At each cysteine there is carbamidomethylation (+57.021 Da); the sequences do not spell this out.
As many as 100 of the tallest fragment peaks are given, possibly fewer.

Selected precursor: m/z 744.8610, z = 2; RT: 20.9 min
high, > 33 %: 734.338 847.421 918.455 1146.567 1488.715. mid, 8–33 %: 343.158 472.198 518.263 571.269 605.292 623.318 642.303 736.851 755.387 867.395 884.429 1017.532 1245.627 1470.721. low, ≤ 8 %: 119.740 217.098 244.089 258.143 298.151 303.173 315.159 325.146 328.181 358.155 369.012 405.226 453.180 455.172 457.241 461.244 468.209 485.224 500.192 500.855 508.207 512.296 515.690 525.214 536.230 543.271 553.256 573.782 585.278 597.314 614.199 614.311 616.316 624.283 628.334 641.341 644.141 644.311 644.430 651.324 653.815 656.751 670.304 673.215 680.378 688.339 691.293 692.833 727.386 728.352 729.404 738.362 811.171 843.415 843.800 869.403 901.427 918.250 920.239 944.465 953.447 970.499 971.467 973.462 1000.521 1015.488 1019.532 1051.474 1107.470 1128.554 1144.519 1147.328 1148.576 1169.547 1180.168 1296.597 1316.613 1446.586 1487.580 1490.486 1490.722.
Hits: {"NEVEVALESGGTQR": "very strong"}
Formula: C60H101N19O25 | Theoretical neutral mass: 1487.7216 Da | Precursor mass error: -9.5 ppm | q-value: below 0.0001 | Protein match: Glutathione reductase (PDIGIT_LOCUS11830, A0A9W4UPE5) | Protein's organism: Periconia digitata | Measured neutral mass: 1487.707 Da | Order not fixed by the main ion series: N1-E2, G11-T12, Q13-R14
Labelled peaks:
* 244.089 = b2
* 303.173 = y2
* 315.159 = a3
* 325.146 = b3-H2O
* 328.181 = internal VEV
* 343.158 = b3
* 358.155 = internal EVE
* 455.172 = b4-NH3
* 461.244 = y4
* 472.198 = b4
* 518.263 = y5
* 543.271 = a5
* 553.256 = b5-H2O
* 571.269 = b5
* 573.782 = y11^2
* 605.292 = y6
* 614.311 = y12-H2O^2
* 623.318 = y12^2
* 624.283 = b6-H2O
* 642.303 = b6
* 734.338 = y7
* 738.362 = b7-NH3
* 755.387 = b7
* 847.421 = y8
* 867.395 = b8-NH3
* 884.429 = b8
* 901.427 = y9-NH3
* 918.455 = y9
* 953.447 = b9-H2O
* 971.467 = b9
* 1017.532 = y10
* 1128.554 = y11-H2O
* 1146.567 = y11
* 1245.627 = y12
* 1296.597 = b13-H2O
* 1488.715 = precursor

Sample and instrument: The sample is from Periconia digitata. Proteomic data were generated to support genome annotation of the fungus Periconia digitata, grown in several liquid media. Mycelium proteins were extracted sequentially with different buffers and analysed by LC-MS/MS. Sample details: strain: Y3 (CNCM I-4278); material: mycelium. Digestion of the proteins employed trypsin. Instrument used: timsTOF Pro.